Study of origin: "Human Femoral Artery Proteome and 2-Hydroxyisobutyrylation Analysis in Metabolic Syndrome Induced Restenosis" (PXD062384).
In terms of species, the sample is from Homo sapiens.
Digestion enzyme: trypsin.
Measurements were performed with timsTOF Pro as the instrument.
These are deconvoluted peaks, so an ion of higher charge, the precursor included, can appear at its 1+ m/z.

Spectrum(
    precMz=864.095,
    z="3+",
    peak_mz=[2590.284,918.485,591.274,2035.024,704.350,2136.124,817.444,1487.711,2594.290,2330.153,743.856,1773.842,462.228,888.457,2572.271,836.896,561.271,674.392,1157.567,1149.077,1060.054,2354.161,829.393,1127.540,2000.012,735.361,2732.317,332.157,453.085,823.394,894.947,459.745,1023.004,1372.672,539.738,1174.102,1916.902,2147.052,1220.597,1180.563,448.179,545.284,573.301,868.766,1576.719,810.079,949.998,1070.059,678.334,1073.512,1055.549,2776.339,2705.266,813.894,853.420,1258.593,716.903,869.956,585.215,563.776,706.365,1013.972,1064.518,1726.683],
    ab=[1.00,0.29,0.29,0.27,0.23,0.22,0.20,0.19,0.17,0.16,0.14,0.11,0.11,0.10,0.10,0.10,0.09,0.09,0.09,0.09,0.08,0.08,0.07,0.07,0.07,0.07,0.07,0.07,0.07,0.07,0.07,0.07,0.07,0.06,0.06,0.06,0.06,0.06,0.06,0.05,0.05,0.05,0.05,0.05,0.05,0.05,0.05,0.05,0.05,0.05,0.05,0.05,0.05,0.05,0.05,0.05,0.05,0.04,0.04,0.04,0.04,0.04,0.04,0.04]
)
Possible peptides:
1. YPALTKPEN(deam)QDIDWTLLEGETR | 65%
2. YPALTKPENQ(deam)DIDWTLLEGETR | 30%
Same sequence; the site is what is uncertain.
Protein: Plastin-3 (PLS3, P13797)
Species: Homo sapiens
Measured neutral mass: 2589.263 Da
What each peak is (best match): y4 at 462.228; y5 at 591.274; y6 at 704.350; y7 at 817.444; y8 at 918.485; y8++ at 459.745; y16 at 1916.902; y17++ at 1023.004; y18++ at 1073.512; y20 at 2330.153; b3 at 332.157; b6 at 674.392; b11 at 1258.593; b13++ at 743.856; b14++ at 836.896; b15 at 1773.842; b17 at 2000.012; y17-H2O++ at 1013.972; y18-H2O++ at 1064.518; b10-NH3++ at 563.776; PEN(deam)QD internal at 585.215